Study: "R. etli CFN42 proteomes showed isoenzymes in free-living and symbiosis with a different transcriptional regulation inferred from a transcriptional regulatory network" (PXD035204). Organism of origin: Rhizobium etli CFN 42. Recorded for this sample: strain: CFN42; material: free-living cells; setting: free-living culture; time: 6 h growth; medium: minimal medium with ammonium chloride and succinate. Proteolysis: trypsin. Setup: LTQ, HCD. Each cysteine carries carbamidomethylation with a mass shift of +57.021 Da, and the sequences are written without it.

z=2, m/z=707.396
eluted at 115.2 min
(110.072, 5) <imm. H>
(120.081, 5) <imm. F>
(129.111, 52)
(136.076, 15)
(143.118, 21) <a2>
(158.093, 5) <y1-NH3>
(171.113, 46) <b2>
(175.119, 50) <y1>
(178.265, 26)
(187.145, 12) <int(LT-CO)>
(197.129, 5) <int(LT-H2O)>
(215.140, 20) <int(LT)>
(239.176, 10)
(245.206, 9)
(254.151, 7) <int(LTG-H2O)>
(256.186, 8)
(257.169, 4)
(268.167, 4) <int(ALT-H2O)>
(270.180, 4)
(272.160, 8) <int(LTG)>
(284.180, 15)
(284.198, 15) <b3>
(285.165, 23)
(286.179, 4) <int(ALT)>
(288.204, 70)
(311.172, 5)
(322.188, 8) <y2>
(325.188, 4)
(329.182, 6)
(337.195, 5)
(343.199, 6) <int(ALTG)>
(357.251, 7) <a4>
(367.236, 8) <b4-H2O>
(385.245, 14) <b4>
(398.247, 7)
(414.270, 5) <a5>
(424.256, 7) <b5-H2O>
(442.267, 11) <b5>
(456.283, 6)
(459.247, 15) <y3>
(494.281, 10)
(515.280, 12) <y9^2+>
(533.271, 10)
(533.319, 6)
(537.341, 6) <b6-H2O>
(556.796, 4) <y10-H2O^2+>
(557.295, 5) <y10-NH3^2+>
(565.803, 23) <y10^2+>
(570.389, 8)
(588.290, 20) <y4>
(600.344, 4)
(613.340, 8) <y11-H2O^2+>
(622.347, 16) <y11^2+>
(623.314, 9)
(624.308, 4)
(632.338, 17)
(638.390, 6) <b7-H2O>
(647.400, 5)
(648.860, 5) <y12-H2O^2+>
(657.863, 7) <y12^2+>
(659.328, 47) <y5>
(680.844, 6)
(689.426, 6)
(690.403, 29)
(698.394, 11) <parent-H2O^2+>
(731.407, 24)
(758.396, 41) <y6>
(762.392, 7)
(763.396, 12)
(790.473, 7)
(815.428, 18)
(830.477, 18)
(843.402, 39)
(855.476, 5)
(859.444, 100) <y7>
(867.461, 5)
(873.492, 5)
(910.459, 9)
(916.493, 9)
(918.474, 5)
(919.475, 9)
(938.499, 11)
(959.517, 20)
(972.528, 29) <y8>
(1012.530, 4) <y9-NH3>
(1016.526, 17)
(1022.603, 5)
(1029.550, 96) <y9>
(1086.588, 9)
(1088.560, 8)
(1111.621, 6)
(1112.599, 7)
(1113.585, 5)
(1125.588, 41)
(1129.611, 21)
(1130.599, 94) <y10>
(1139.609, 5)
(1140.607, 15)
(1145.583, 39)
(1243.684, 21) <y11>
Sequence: VALTGLTVAEHFR
Certainty: 99%
Also possible: none
Mods: none | Monoisotopic mass: 1412.7776 Da | Backbone bonds with an ion: 12 of 12 | From protein: ATP synthase subunit beta (atpD, Q2K3H0) | Residues: 232-244 | Neutral mass: 1412.777 Da